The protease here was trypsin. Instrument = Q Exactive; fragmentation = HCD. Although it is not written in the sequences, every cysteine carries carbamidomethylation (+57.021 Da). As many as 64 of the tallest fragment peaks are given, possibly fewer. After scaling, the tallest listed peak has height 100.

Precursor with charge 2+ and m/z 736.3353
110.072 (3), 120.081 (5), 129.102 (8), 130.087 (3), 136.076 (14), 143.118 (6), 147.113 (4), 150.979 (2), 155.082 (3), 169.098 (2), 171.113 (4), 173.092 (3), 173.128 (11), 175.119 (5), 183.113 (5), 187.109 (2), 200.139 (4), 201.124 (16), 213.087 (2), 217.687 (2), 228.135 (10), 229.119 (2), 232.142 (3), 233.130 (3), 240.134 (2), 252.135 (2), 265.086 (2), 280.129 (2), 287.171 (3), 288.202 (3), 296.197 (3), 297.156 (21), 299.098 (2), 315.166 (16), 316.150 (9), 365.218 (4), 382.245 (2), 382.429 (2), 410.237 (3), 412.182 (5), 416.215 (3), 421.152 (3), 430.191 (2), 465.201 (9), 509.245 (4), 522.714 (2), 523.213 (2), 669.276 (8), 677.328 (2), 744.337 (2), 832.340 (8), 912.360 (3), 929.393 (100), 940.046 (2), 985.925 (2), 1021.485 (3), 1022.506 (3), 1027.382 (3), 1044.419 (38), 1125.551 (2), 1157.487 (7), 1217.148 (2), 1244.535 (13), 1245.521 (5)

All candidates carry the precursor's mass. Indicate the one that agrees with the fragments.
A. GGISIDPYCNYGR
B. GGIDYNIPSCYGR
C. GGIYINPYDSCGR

The peptide is GGISIDPYCNYGR (A). b and y ions matched: 12 for A, 4 for B and 4 for C.

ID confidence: 99%
Peaks accounted for:
175.12	y1
232.14	y2
509.25	y4
669.28	y5
832.34	y6
929.39	y7
465.20	y7++
1044.42	y8
522.71	y8++
1244.54	y10
228.14	b3
315.17	b4
912.36	y7-NH3
1027.38	y8-NH3
297.16	b4-H2O
410.24	b5-H2O
200.14	a3
287.17	a4
143.12	int. GI-CO
171.11	int. GI
173.13	int. IS-CO
183.11	int. IS-H2O
201.12	int. IS
213.09	int. DP
229.12	int. ID
316.15	int. SID
421.15	int. PYC
136.08	imm Y
523.21	y8++ isotope